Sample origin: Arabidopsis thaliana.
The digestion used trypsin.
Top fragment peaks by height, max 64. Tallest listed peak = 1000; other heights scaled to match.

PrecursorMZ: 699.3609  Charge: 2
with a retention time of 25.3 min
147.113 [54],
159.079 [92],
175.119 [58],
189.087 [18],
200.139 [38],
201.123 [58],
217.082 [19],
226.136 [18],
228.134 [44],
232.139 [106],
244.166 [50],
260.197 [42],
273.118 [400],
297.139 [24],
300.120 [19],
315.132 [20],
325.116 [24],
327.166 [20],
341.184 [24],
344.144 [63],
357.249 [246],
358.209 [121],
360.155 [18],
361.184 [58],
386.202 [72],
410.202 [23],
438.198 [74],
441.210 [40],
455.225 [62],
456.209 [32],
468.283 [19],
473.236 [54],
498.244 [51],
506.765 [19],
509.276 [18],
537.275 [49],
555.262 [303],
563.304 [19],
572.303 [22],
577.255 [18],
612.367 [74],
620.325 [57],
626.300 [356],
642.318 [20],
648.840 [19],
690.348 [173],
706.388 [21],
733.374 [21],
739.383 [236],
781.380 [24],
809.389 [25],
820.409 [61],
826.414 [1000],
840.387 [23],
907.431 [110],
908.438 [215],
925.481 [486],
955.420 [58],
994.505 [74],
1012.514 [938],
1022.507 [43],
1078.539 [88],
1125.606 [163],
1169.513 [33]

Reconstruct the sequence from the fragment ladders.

The precursor at m/z 699.3609, charge 2+, has a neutral mass of 1396.707 Da.

The y ions, taken from the C-terminus, build up from water plus a proton (19.018):
y1 175.119: +156.101 = R
y2 232.139: +57.020 = G
y3 361.184: +129.045 = E
y4 498.244: +137.060 = H
y5 555.262: +57.018 = G
y6 626.300: +71.038 = A
y7 739.383: +113.083 = L/I
y8 826.414: +87.031 = S
y9 925.481: +99.067 = V
y10 1012.514: +87.033 = S
y11 1125.606: +113.092 = L/I
Step from the last y ion to MH+: 272.11 = an unassigned stretch

Here is the b series, read from the N-terminus and starting from a proton (1.007):
b2 159.079: +158.072 = a gap that fits A + S, or G + T (order open)
b3 273.118: +114.039 = N
b4 386.202: +113.084 = L/I
b5 473.236: +87.034 = S
b6 572.303: +99.067 = V

Putting the steps together: [gap 158.072]NLSVSLAGHEGR. This is not a full sequence. I and L are not distinguished.

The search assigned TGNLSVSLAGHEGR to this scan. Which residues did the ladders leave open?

158.072 = TG (calculated 158.069)
Whole peptide: calculated 1396.706 Da, measured 1396.707.

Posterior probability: 0.99
Peak labels: 159.079 b2 | 175.119 y1 | 200.139 int NL-28 | 201.123 int LS | 228.134 int NL | 232.139 y2 | 273.118 b3 | 358.209 a4 | 361.184 y3 | 386.202 b4 | 455.225 b5-18 | 456.209 b5-17 | 473.236 b5 | 498.244 y4 | 506.765 y10^2+ | 555.262 y5 | 563.304 y11^2+ | 572.303 b6 | 620.325 y12^2+ | 626.300 y6 | 642.318 b7-17 | 648.840 y13^2+ | 690.348 parent-18^2+ | 739.383 y7 | 809.389 y8-17 | 826.414 y8 | 925.481 y9 | 994.505 y10-18 | 1012.514 y10 | 1125.606 y11